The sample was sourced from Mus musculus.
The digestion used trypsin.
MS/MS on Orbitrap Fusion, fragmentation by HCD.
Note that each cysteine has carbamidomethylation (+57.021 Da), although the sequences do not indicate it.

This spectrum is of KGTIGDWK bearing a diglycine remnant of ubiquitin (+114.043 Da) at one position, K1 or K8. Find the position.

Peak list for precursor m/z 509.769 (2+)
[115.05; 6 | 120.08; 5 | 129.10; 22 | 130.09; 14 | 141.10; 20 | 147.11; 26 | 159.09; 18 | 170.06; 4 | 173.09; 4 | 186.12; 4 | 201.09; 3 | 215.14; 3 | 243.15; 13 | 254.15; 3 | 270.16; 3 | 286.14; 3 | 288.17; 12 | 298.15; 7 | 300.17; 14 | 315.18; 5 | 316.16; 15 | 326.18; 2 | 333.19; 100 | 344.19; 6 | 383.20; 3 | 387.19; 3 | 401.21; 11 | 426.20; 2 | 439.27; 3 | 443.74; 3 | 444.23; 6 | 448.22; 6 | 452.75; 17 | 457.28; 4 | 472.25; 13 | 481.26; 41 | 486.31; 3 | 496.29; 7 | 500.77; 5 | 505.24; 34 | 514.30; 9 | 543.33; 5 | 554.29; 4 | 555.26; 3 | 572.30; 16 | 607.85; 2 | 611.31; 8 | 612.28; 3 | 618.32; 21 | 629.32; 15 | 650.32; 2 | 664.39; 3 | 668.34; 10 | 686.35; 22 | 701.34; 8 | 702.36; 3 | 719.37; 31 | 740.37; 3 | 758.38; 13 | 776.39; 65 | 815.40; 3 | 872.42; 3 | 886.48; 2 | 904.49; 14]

What is seen for y2 at 333.19, y4 at 505.24 and y7 at 776.39 fits K1 and does not fit K8. The peptide is K[GG]GTIGDWK; the site is K1.

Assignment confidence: confident, 99%
Annotated peaks: 129.10 (y1-18); 130.09 (y1-17); 147.11 (y1); 159.09 (Imm-W); 215.14 (TI internal); 286.14 (IGD internal); 300.17 (b2); 315.18 (y2-18); 316.16 (y2-17); 333.19 (y2); 383.20 (b3-18); 387.19 (TIGD internal); 401.21 (b3); 448.22 (y3); 496.29 (b4-18); 500.77 (prec-18^2); 505.24 (y4); 514.30 (b4); 554.29 (b5-17); 618.32 (y5); 668.34 (b6-18); 686.35 (b6); 719.37 (y6); 758.38 (y7-18); 776.39 (y7); 872.42 (b7)